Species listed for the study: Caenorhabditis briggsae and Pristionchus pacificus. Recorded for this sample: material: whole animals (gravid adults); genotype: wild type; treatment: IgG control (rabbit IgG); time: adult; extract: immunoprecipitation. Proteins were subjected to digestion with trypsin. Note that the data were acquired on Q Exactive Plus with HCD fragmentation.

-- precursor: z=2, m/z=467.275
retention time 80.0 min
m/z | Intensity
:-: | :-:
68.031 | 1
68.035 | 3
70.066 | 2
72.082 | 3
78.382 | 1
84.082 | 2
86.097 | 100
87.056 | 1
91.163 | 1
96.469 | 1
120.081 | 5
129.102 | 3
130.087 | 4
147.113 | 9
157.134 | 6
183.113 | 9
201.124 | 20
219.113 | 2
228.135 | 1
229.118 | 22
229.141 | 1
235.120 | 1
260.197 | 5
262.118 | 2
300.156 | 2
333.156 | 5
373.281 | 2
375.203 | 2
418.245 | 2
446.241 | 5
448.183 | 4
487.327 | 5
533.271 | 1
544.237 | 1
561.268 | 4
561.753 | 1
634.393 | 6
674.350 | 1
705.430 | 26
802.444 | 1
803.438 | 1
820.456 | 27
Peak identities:
- y(1)+ +K, 147.113
- y(2)+ +I, 260.197
- y(3)+ +I, 373.281
- y(4)+ +N, 487.327
- y(5)+ +F, 634.393
- y(6)+ +A, 705.430
- y(7)+ +D, 820.456
- b(2)+ +LD, 229.118
- b(3)+ +A, 300.156
- b(5)+ +FN, 561.268
- b(6)+ +I, 674.350
- y(1)-H2O+, 129.102
- y(1)-NH3+, 130.087
- y(7)-H2O+, 802.444
- b(5)-NH3+, 544.237
- a(2)+, 201.124
- a(5)+, 533.271
- int. AF, 219.113
- int. NI, 228.135
- int. FN, 262.118
- int. AFN, 333.156
- int. FNI, 375.203
- int. AFNI, 446.241
- int. DAFN, 448.183
- K-NH3 immonium, 84.082
- L/I immonium, 86.097
- N immonium, 87.056
- F immonium, 120.081
Leading candidate: LDAFNIIK (confidence 0.99)
Formula: C44H72N10O12; Calculated mass: 932.5331 Da; Matched intensity: 89%; Bonds covered: 7 of 7; From protein: Large ribosomal subunit protein uL23 N-terminal domain-containing protein (WBGene00304403, A0A8R1Z8S4); Measured neutral mass: 932.535 Da; Order not shown by the fragments: none